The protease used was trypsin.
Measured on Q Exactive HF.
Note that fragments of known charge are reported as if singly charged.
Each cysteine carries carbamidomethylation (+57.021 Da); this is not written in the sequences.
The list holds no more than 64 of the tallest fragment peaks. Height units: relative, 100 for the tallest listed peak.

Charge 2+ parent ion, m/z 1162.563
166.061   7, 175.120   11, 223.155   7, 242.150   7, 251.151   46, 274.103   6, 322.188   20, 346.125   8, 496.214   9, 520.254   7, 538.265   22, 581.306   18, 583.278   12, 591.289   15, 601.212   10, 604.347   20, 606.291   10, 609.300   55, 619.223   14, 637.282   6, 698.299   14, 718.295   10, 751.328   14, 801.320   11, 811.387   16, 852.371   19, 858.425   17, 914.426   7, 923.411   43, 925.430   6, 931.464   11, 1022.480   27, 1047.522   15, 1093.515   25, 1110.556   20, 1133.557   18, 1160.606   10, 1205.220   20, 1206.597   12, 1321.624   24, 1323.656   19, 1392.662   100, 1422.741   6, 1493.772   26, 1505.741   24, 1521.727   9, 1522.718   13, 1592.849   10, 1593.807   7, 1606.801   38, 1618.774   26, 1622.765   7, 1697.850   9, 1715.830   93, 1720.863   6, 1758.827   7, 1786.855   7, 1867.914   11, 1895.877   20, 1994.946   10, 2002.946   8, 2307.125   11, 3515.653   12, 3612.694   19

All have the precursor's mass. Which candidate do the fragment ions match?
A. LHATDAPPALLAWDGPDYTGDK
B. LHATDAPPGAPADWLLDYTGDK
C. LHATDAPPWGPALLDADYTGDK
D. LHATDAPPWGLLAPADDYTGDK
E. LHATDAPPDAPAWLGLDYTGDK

Choice B, LHATDAPPGAPADWLLDYTGDK. Matches (b and y ions) = 13 for A, 15 for B, 13 for C, 12 for D and 13 for E.

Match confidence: very strong
Assigned peaks:
| m/z | ion |
|---|---|
| 583.28 | y5 |
| 698.30 | y6 |
| 811.39 | y7 |
| 1110.56 | y9 |
| 1521.73 | y14 |
| 1618.77 | y15 |
| 1715.83 | y16 |
| 858.43 | y16^2 |
| 1786.86 | y17 |
| 2002.95 | y19 |
| 251.15 | b2 |
| 322.19 | b3 |
| 538.27 | b5 |
| 609.30 | b6 |
| 931.46 | b10 |
| 1093.52 | y9-17 |
| 520.25 | b5-18 |
| 591.29 | b6-18 |
| 223.16 | a2 |
| 581.31 | a6 |
| 274.10 | int. TGD |
| 1522.72 | y14+i |